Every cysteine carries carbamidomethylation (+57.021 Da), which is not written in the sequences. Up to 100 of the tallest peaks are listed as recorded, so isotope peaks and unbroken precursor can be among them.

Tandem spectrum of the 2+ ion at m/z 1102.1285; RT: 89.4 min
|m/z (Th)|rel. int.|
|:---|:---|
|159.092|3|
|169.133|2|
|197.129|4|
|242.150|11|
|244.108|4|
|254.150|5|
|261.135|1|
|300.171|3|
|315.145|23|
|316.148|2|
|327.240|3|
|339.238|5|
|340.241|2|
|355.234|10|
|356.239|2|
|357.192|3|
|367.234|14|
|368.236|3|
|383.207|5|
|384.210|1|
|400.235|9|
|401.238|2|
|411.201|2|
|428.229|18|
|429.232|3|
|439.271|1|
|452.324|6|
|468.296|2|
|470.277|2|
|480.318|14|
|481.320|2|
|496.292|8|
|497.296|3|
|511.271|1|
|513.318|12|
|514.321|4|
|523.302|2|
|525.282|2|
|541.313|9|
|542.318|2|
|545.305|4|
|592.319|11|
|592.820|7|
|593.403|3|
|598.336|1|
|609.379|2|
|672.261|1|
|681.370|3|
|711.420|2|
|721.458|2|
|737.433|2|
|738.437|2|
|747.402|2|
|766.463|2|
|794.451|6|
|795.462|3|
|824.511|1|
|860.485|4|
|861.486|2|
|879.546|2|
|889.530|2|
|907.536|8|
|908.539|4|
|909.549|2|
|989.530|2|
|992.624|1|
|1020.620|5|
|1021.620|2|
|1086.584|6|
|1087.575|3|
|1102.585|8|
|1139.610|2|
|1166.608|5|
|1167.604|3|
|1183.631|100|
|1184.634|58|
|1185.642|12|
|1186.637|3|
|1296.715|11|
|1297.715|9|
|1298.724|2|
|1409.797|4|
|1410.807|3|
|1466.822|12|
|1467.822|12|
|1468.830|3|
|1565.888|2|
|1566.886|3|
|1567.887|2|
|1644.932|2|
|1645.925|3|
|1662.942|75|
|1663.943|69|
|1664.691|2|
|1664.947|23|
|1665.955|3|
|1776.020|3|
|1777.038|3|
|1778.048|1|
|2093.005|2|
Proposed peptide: WGALLPVGLIPPEITTPVSSR
How sure: 0.99
Close rivals: none found
Mods: none | Theoretical neutral mass: 2202.2412 Da | Precursor error: +0.5 ppm | Cleavages seen: 14 of 20 | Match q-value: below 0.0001 | Neutral mass: 2202.242 Da | Residues the ladder does not order: W1-G2, P17-R21
Peak annotations: [(159.092, "immonium W"), (169.133, "internal PV-CO"), (197.129, "internal PV"), (242.150, "internal GAL"), (244.108, "b2"), (254.150, "internal PVG"), (315.145, "b3"), (316.148, "b3 13C"), (355.234, "internal GALL"), (356.239, "internal GALL 13C"), (367.234, "internal LPVG"), (368.236, "internal LPVG 13C"), (400.235, "a4"), (401.238, "a4 13C"), (428.229, "b4"), (429.232, "b4 13C"), (480.318, "internal PVGLI"), (481.320, "internal PVGLI 13C"), (513.318, "a5"), (514.321, "a5 13C"), (523.302, "b5-H2O"), (541.313, "b5"), (542.318, "b5 13C"), (545.305, "y5"), (592.319, "y11++"), (592.820, "y11++ 13C"), (737.433, "b7"), (747.402, "y7"), (766.463, "a8"), (794.451, "b8"), (860.485, "y8"), (861.486, "y8 13C"), (879.546, "a9"), (889.530, "b9-H2O"), (907.536, "b9"), (908.539, "b9 13C"), (909.549, "b9 13C2"), (989.530, "y9"), (992.624, "a10"), (1020.620, "b10"), (1021.620, "b10 13C"), (1086.584, "y10"), (1166.608, "y11-NH3"), (1167.604, "y11-NH3 13C"), (1183.631, "y11"), (1184.634, "y11 13C"), (1185.642, "y11 13C2"), (1186.637, "y11 13C3"), (1296.715, "y12"), (1297.715, "y12 13C"), (1298.724, "y12 13C2"), (1409.797, "y13"), (1410.807, "y13 13C"), (1466.822, "y14"), (1467.822, "y14 13C"), (1468.830, "y14 13C2"), (1565.888, "y15"), (1566.886, "y15 13C"), (1567.887, "y15 13C2"), (1644.932, "y16-H2O"), (1645.925, "y16-NH3"), (1662.942, "y16"), (1663.943, "y16 13C"), (1664.947, "y16 13C2"), (1665.955, "y16 13C3"), (1776.020, "y17"), (1777.038, "y17 13C"), (1778.048, "y17 13C2")]

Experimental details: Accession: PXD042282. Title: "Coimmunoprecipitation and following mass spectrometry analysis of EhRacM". Sample source (organism): Entamoeba histolytica HM-1:IMSS. Sample conditions: strain: HM-1:IMSS; material: trophozoites; genotype: HA-EhRacM overexpression; treatment: DSP crosslinking; medium: BIS medium; extract: anti-HA co-immunoprecipitation eluate. The enzyme used for digestion was trypsin. Instrument | Orbitrap Fusion Lumos.